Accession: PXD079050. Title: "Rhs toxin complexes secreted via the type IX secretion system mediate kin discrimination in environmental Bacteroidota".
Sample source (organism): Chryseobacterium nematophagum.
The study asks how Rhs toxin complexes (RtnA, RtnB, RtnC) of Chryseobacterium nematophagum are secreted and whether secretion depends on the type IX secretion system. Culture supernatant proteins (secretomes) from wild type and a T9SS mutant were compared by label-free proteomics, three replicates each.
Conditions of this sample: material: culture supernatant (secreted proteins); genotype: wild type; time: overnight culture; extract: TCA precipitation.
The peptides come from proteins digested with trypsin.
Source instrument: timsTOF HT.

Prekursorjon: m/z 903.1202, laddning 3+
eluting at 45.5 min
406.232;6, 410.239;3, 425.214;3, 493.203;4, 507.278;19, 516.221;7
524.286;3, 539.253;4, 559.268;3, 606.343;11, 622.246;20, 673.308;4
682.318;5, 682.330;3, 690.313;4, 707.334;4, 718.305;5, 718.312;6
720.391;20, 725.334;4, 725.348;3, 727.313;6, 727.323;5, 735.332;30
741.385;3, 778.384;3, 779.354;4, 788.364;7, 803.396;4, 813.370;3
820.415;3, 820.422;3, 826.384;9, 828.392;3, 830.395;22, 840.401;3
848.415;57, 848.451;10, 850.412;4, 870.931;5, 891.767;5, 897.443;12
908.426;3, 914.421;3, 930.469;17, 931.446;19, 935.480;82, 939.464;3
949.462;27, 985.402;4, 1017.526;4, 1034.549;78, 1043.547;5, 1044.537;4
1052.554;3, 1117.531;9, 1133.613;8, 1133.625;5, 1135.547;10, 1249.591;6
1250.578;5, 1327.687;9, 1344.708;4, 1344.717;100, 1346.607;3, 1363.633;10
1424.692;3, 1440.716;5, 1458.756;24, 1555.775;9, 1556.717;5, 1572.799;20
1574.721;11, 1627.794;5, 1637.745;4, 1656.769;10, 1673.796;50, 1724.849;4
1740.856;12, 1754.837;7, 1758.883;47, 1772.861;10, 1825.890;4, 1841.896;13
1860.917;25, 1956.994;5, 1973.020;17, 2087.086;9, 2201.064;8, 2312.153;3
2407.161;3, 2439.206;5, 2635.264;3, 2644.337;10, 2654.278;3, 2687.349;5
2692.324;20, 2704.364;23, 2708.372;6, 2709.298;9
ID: YSQNELLTWNNPNVVSQNVTTASK [high]
PTMs: none
Formula: C117H183N33O41
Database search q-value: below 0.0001
From protein: T9SS C-terminal target domain-containing protein (D1632_04700, A0A3M7LCL1)
Taxon: Chryseobacterium nematophagum
Precursor neutral mass: 2706.339 Da
Order taken from the database: Y1-N4, P12-N13, T21-K24
Fragment annotation: 935.480 [y9], 1034.549 [y10], 848.415 [b7], 1673.796 [b14], 1758.883 [y16], 735.332 [b6], 949.462 [b8], 1458.756 [y14], 830.395 [b7-H2O], 622.246 [b5], 1572.799 [y15], 720.391 [y7], 931.446 [b8-H2O], 507.278 [y5], 1973.020 [y18], 930.469 [y17++], 1841.896 [b16-H2O], 1740.856 [y16-H2O], 897.443 [precursor-NH3+++], 1574.721 [b13], 606.343 [y6], 1135.547 [b9], 1772.861 [b15], 1363.633 [b11], 848.451 [y8], 1656.769 [b14-NH3], 1327.687 [y13-NH3], 1117.531 [b9-H2O], 1555.775 [y15-NH3], 1133.613 [y11], 2201.064 [b19], 1754.837 [b15-H2O], 516.221 [internal TWNN], 1249.591 [b10], 406.232 [y4], 1043.547 [y19++], 870.931 [y16-H2O++], 718.305 [b6-NH3], 1556.717 [b13-H2O], 2439.206 [y22-H2O], 1344.708 [y13], 707.334 [a6], 493.203 [b4], 1017.526 [y10-NH3], 425.214 [internal NPNV], 778.384 [y15-NH3++], 2312.153 [y21-NH3], 1346.607 [b11-NH3], 410.239 [internal PNVV], 820.422 [a7]